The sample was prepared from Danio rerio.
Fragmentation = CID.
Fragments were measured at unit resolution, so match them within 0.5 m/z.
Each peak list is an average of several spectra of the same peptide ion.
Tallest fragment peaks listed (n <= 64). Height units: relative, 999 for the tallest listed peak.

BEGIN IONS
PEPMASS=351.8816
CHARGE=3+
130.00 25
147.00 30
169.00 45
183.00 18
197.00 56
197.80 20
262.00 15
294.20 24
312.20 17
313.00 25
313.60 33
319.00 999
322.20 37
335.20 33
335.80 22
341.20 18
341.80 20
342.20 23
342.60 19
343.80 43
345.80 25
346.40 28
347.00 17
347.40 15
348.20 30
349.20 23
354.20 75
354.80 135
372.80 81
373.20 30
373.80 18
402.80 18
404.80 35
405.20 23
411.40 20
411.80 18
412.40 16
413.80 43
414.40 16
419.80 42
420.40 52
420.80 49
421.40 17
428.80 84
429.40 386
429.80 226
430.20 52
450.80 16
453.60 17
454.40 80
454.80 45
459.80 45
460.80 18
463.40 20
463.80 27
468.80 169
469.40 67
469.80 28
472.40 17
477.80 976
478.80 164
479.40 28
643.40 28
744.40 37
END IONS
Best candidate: VPLTGPVKDK (99%)
Chemical formula: C48H84N12O14; Monoisotopic mass: 1052.6230 Da; Intensity explained: 59%; Bond coverage: 5 of 9
Peak labels: y1 at 147.00 | b2 at 197.00 | y9+++ at 319.00 | y6++ at 322.20 | y7++ at 372.80 | b4 at 411.40 | y8++ at 429.40 | b9++ at 454.40 | y9-H2O++ at 468.80 | y9++ at 477.80 | y6 at 643.40 | y7 at 744.40